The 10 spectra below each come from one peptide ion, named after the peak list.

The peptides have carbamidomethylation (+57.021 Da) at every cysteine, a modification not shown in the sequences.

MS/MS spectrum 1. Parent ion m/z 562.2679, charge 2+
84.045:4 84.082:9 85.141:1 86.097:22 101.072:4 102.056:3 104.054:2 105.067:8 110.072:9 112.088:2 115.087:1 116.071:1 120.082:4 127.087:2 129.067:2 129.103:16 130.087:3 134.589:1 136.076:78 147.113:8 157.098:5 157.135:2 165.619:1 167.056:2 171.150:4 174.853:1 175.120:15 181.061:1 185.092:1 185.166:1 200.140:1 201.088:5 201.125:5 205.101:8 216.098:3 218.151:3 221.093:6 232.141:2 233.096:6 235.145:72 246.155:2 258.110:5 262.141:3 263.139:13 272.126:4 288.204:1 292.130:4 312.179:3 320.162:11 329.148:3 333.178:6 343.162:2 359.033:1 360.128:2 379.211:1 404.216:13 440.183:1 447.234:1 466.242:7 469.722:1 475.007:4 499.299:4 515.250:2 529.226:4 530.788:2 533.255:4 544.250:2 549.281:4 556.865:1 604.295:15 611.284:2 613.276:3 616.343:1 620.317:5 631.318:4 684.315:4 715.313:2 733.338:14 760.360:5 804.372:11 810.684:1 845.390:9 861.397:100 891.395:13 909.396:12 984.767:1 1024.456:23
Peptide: VYGAEAEAADK 99%
Precursor error: +1.7 ppm
Bond coverage: 10 of 10
Residues the ladder does not order: none
Marked peaks: 147.113 [y(1)] | 262.141 [y(2)] | 333.178 [y(3)] | 404.216 [y(4)] | 533.255 [y(5)] | 604.295 [y(6)] | 733.338 [y(7)] | 804.372 [y(8)] | 861.397 [y(9)] | 1024.456 [y(10)] | 263.139 [b(2)] | 320.162 [b(3)] | 129.103 [y(1)-H2O] | 130.087 [y(1)-NH3] | 515.250 [y(5)-H2O] | 235.145 [a(2)] | 101.072 [int GA-CO] | 129.067 [int GA] | 201.088 [int AE] | 221.093 [int YG] | 258.110 [int GAE] | 272.126 [int AEA] | 292.130 [int YGA] | 329.148 [int GAEA] | 343.162 [int AEAA] | 84.045 [immonium E-H2O] | 84.082 [immonium K-NH3] | 102.056 [immonium E] | 136.076 [immonium Y]

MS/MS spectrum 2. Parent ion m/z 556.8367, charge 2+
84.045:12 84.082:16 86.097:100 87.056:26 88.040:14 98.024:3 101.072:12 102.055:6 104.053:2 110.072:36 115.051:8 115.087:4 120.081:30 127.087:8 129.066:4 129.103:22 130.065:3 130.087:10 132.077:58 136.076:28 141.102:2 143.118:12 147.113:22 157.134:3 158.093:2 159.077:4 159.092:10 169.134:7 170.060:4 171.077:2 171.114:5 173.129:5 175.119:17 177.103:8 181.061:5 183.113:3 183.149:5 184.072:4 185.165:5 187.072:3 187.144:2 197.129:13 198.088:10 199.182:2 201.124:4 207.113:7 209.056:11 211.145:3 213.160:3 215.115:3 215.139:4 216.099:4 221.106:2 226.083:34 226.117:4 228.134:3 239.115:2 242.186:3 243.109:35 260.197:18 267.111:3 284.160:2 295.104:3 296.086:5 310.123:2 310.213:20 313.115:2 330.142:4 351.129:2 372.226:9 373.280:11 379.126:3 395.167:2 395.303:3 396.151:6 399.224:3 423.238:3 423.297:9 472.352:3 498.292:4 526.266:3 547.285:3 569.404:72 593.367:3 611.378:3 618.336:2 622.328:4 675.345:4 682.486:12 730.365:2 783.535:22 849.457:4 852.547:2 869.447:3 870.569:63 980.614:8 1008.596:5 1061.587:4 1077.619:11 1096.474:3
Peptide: NQSTLPVILK 99%
Precursor error: -1.1 ppm
Bond coverage: 8 of 9
Protein: Hydroxyacylglutathione hydrolase (gloB, A0A7H8U8L8)
Taxon: Enterobacter cloacae
Residues the ladder does not order: N1-Q2
Marked peaks: 147.113 [y(1)] | 260.197 [y(2)] | 373.280 [y(3)] | 472.352 [y(4)] | 569.404 [y(5)] | 682.486 [y(6)] | 783.535 [y(7)] | 870.569 [y(8)] | 243.109 [b(2)] | 330.142 [b(3)] | 129.103 [y(1)-H2O] | 130.087 [y(1)-NH3] | 242.186 [y(2)-H2O] | 980.614 [y(9)-H2O] | 226.083 [b(2)-NH3] | 313.115 [b(3)-NH3] | 526.266 [b(5)-H2O] | 87.056 [a(1)] | 215.115 [a(2)] | 169.134 [int PV-CO] | 183.149 [int LP-CO] | 185.165 [int VI-CO] | 187.144 [int TL-CO] | 197.129 [int PV] | 198.088 [int QS-H2O] | 211.145 [int LP] | 213.160 [int VI] | 215.139 [int TL] | 216.099 [int QS] | 310.213 [int LPV] | 399.224 [int STLP] | 423.297 [int LPVI] | 84.045 [immonium Q-NH3] | 84.082 [immonium K-NH3] | 86.097 [immonium L/I] | 101.072 [immonium Q]

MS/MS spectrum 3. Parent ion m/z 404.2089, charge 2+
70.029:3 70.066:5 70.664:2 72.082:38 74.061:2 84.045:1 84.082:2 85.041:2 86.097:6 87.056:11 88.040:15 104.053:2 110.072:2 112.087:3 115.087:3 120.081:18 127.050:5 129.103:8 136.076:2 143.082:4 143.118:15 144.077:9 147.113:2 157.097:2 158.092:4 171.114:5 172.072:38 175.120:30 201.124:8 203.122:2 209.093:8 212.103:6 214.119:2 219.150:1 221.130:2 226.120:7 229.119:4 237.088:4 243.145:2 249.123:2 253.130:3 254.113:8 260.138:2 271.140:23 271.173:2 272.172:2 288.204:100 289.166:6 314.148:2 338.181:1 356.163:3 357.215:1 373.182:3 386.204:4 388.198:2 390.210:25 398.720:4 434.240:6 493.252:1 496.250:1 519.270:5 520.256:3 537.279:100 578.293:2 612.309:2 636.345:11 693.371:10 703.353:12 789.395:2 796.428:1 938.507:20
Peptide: NGVFTNR 99%
Precursor error: -0.3 ppm
Bond coverage: 6 of 6
Residues the ladder does not order: none
Marked peaks: 175.120 [y(1)] | 289.166 [y(2)] | 390.210 [y(3)] | 537.279 [y(4)] | 636.345 [y(5)] | 693.371 [y(6)] | 172.072 [b(2)] | 271.140 [b(3)] | 158.092 [y(1)-NH3] | 373.182 [y(3)-NH3] | 519.270 [y(4)-H2O] | 520.256 [y(4)-NH3] | 260.138 [y(4)-H2O^2] | 338.181 [y(6)-H2O^2] | 253.130 [b(3)-H2O] | 254.113 [b(3)-NH3] | 87.056 [a(1)] | 144.077 [a(2)] | 243.145 [a(3)] | 129.103 [int GV-CO] | 157.097 [int GV] | 221.130 [int FT-CO] | 249.123 [int FT] | 72.082 [immonium V] | 74.061 [immonium T] | 112.087 [immonium R-NH3] | 120.081 [immonium F]

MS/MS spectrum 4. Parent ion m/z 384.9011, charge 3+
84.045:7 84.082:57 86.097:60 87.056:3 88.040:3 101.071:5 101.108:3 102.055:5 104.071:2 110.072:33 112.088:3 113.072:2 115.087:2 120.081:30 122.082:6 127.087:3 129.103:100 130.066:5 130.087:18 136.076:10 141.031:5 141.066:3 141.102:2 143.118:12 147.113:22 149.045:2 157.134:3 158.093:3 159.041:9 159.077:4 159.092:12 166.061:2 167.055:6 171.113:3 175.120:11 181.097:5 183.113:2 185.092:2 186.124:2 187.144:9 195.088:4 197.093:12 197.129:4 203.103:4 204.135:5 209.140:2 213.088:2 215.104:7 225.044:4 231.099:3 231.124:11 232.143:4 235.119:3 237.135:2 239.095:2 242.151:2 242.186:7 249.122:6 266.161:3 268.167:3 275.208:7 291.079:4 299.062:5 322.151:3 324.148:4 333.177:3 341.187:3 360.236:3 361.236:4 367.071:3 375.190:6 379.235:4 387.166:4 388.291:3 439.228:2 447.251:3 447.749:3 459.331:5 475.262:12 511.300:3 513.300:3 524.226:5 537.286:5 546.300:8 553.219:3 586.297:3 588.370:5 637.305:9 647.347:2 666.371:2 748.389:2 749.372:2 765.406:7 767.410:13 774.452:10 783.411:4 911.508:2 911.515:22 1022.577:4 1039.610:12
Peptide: LKHWEAIKK 99%
Precursor error: -0.0 ppm
Bond coverage: 8 of 8
Protein: Ribonuclease E (rne, A0A7H8UIZ4)
Taxon: Enterobacter cloacae
Residues the ladder does not order: none
Marked peaks: 147.113 [y(1)] | 275.208 [y(2)] | 388.291 [y(3)] | 459.331 [y(4)] | 588.370 [y(5)] | 774.452 [y(6)] | 911.508 [y(7)] | 1039.610 [y(8)] | 242.186 [b(2)] | 765.406 [b(6)] | 129.103 [y(1)-H2O] | 130.087 [y(1)-NH3] | 447.251 [y(7)-H2O^2] | 447.749 [y(7)-NH3^2] | 1022.577 [y(8)-NH3] | 511.300 [y(8)-H2O^2] | 361.236 [b(3)-H2O] | 748.389 [b(6)-NH3] | 387.166 [int WEA] | 524.226 [int HWEA] | 84.045 [immonium E-H2O] | 84.082 [immonium K-NH3] | 86.097 [immonium L/I] | 101.108 [immonium K] | 102.055 [immonium E] | 110.072 [immonium H] | 159.092 [immonium W]

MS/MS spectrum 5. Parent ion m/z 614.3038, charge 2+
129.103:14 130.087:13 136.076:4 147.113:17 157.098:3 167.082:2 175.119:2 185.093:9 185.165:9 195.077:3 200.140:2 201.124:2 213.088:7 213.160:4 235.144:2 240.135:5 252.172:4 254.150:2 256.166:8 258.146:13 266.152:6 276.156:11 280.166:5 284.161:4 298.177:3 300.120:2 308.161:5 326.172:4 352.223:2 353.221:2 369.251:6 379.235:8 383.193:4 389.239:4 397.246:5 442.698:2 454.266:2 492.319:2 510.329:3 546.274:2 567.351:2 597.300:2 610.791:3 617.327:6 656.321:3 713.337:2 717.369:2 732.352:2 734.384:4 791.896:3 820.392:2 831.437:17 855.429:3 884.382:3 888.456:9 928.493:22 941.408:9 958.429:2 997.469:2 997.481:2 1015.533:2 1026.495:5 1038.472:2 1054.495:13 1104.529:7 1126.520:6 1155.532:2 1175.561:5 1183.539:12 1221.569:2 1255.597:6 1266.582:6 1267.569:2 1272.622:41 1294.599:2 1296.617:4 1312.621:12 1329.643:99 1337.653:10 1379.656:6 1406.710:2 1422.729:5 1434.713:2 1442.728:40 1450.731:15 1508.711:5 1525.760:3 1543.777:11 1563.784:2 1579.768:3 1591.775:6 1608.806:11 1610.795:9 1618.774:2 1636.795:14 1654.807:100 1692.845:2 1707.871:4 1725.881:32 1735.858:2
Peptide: DPSPPPAEYVR 90%
Precursor error: -0.1 ppm
Bond coverage: 5 of 10
Residues the ladder does not order: D1-P2, P6-V10
Marked peaks: 175.119 [y(1)] | 734.384 [y(6)] | 831.437 [y(7)] | 928.493 [y(8)] | 1015.533 [y(9)] | 213.088 [b(2)] | 300.120 [b(3)] | 195.077 [b(2)-H2O] | 185.093 [a(2)] | 136.076 [immonium Y]

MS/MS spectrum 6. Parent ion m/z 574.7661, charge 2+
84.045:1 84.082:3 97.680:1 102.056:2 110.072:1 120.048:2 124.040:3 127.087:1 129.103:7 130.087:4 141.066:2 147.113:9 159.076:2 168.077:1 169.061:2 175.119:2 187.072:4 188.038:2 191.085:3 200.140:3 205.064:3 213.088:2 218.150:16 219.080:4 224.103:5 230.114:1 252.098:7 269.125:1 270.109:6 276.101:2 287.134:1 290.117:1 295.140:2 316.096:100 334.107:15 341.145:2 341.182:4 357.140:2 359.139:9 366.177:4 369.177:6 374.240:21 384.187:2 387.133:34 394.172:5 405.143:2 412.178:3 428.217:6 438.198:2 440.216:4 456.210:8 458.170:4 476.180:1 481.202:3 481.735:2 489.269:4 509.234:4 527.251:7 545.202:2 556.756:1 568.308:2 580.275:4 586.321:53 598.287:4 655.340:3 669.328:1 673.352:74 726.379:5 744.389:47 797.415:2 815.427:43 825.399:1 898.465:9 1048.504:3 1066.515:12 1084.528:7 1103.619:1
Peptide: EGM(+15.99)AASPDGVAK 99%
Precursor error: -0.3 ppm
Bond coverage: 9 of 11
Residues the ladder does not order: E1-G2, G9-V10
Marked peaks: 147.113 [y(1)] | 218.150 [y(2)] | 374.240 [y(4)] | 489.269 [y(5)] | 586.321 [y(6)] | 673.352 [y(7)] | 744.389 [y(8)] | 815.427 [y(9)] | 481.735 [y(10)^2] | 187.072 [b(2)] | 334.107 [b(3)] | 405.143 [b(4)] | 476.180 [b(5)] | 129.103 [y(1)-H2O] | 130.087 [y(1)-NH3] | 200.140 [y(2)-H2O] | 568.308 [y(6)-H2O] | 655.340 [y(7)-H2O] | 726.379 [y(8)-H2O] | 797.415 [y(9)-H2O] | 898.465 [y(10)-CH4SO] | 169.061 [b(2)-H2O] | 270.109 [b(3)-CH4SO] | 316.096 [b(3)-H2O] | 341.145 [b(4)-CH4SO] | 387.133 [b(4)-H2O] | 458.170 [b(5)-H2O] | 545.202 [b(6)-H2O] | 102.056 [a(1)] | 159.076 [a(2)] | 191.085 [int M(+15.99)A-CO] | 205.064 [int GM(+15.99)] | 213.088 [int PD] | 219.080 [int M(+15.99)A] | 230.114 [int AAS] | 276.101 [int GM(+15.99)A] | 290.117 [int M(+15.99)AA] | 357.140 [int SPDG] | 369.177 [int PDGV] | 440.216 [int PDGVA] | 84.045 [immonium E-H2O] | 84.082 [immonium K-NH3]

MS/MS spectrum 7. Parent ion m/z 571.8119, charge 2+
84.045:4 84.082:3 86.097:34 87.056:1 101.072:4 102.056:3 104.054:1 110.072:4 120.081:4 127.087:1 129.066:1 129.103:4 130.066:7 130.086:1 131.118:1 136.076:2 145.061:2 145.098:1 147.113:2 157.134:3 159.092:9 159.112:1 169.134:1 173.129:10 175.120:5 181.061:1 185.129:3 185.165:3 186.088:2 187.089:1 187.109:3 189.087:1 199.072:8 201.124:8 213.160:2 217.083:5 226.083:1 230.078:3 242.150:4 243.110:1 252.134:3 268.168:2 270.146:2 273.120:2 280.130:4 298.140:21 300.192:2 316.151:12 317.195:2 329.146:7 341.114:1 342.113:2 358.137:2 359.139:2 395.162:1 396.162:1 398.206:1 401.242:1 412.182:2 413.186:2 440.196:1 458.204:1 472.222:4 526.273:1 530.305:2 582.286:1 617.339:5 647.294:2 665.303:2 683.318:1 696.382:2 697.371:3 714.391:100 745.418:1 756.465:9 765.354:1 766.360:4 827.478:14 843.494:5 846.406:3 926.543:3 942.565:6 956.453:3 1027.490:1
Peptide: ESVLPSNVAAR 99%
Precursor error: +0.1 ppm
Bond coverage: 7 of 10
Residues the ladder does not order: E1-S2, N7-V8
Marked peaks: 175.120 [y(1)] | 317.195 [y(3)] | 530.305 [y(5)] | 617.339 [y(6)] | 714.391 [y(7)] | 827.478 [y(8)] | 926.543 [y(9)] | 217.083 [b(2)] | 316.151 [b(3)] | 696.382 [y(7)-H2O] | 697.371 [y(7)-NH3] | 199.072 [b(2)-H2O] | 298.140 [b(3)-H2O] | 102.056 [a(1)] | 189.087 [a(2)] | 159.112 [int SV-CO] | 185.165 [int VL-CO] | 187.109 [int SV] | 213.160 [int VL] | 242.150 [int VAA] | 300.192 [int SVL] | 398.206 [int PSNV] | 84.045 [immonium E-H2O] | 86.097 [immonium L/I] | 87.056 [immonium N]

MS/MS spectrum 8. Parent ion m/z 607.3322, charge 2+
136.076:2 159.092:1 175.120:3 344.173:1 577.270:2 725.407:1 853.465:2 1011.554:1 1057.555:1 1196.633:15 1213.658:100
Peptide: RLQQAQQWR 90%
Precursor error: +1.9 ppm
Bond coverage: 4 of 8
Protein: Ribosomal RNA large subunit methyltransferase I (rlmI, A0A4Q2E6P0)
Taxon: Enterobacter cloacae
Residues the ladder does not order: L2-Q6
Marked peaks: 175.120 [y(1)] | 1057.555 [y(8)] | 725.407 [b(6)] | 853.465 [b(7)] | 344.173 [y(2)-NH3] | 1213.658 [prec] | 159.092 [immonium W]

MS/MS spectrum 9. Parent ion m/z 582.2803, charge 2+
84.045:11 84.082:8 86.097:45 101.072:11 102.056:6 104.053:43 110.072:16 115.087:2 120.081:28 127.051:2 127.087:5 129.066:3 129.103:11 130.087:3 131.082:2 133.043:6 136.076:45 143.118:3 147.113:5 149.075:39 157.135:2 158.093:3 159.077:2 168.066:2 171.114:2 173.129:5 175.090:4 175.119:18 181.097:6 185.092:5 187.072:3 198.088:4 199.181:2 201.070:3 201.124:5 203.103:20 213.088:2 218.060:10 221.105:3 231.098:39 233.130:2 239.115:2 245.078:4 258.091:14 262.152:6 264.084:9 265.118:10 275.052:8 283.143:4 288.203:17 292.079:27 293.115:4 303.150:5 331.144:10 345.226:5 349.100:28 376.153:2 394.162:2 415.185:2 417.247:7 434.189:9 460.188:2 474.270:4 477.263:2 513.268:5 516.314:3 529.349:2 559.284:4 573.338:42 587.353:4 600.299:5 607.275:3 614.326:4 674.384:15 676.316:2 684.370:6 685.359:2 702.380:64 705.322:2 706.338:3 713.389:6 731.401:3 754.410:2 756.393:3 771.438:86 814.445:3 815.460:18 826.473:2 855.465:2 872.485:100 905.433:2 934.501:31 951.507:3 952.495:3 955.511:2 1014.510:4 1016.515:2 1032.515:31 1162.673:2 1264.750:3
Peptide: MCGIEGVELR 99%
Precursor error: -1.2 ppm
Bond coverage: 9 of 9
Protein: SDR family oxidoreductase (HWQ14_13080, A0A7H8UFB4)
Taxon: Enterobacter cloacae
Residues the ladder does not order: none
Marked peaks: 175.119 [y(1)] | 288.203 [y(2)] | 417.247 [y(3)] | 516.314 [y(4)] | 573.338 [y(5)] | 702.380 [y(6)] | 815.460 [y(7)] | 872.485 [y(8)] | 1032.515 [y(9)] | 292.079 [b(2)] | 349.100 [b(3)] | 158.093 [y(1)-NH3] | 684.370 [y(6)-H2O] | 685.359 [y(6)-NH3] | 855.465 [y(8)-NH3] | 1014.510 [y(9)-H2O] | 264.084 [a(2)] | 143.118 [int GI-CO] | 159.077 [int EG-CO] | 171.114 [int GI] | 187.072 [int EG] | 218.060 [int CG] | 331.144 [int CGI] | 415.185 [int EGVE] | 460.188 [int CGIE] | 84.045 [immonium E-H2O] | 86.097 [immonium L/I] | 102.056 [immonium E] | 104.053 [immonium M] | 133.043 [immonium C(cam)]

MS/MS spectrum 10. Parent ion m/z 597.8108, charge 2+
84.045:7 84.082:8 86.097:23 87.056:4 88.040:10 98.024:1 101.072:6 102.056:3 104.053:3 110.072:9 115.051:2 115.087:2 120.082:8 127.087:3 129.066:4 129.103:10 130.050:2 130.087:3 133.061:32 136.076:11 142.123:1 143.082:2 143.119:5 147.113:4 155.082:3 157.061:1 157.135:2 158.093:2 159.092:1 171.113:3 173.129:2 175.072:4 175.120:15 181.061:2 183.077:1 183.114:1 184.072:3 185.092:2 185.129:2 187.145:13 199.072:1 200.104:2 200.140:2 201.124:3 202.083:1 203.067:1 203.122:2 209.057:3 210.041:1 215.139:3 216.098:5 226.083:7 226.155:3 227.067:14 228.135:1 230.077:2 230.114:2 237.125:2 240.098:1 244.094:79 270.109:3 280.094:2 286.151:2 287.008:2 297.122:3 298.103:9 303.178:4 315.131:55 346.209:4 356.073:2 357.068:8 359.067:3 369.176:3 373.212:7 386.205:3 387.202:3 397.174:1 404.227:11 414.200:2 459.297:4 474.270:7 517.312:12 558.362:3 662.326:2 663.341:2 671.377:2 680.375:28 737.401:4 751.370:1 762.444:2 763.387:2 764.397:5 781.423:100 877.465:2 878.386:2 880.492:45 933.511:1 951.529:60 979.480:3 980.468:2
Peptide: DQAVTYLTQR 99%
Precursor error: +2.5 ppm
Bond coverage: 8 of 9
Protein: Protein translocase subunit SecD (secD, A0A7H8UL54)
Taxon: Enterobacter cloacae
Residues the ladder does not order: D1-Q2
Marked peaks: 175.120 [y(1)] | 303.178 [y(2)] | 404.227 [y(3)] | 517.312 [y(4)] | 680.375 [y(5)] | 781.423 [y(6)] | 880.492 [y(7)] | 951.529 [y(8)] | 244.094 [b(2)] | 315.131 [b(3)] | 414.200 [b(4)] | 158.093 [y(1)-NH3] | 286.151 [y(2)-NH3] | 387.202 [y(3)-NH3] | 764.397 [y(6)-NH3] | 933.511 [y(8)-H2O] | 226.083 [b(2)-H2O] | 227.067 [b(2)-NH3] | 297.122 [b(3)-H2O] | 298.103 [b(3)-NH3] | 397.174 [b(4)-NH3] | 88.040 [a(1)] | 216.098 [a(2)] | 386.205 [a(4)] | 143.119 [int AV-CO] | 171.113 [int AV] | 173.129 [int VT-CO] | 183.114 [int VT-H2O] | 187.145 [int LT-CO] | 200.104 [int QA] | 201.124 [int VT] | 215.139 [int LT] | 230.114 [int TQ] | 84.045 [immonium Q-NH3] | 86.097 [immonium L/I] | 101.072 [immonium Q] | 136.076 [immonium Y]

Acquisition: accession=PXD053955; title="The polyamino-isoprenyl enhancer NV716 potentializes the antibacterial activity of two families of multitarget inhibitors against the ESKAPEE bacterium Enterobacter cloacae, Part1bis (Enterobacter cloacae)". The sample analysed here came from Enterobacter cloacae. Cleaved with trypsin. Mass spectrometer: Q Exactive Plus. Processing: isotope clusters collapsed and converted to charge 1; other peaks left as measured.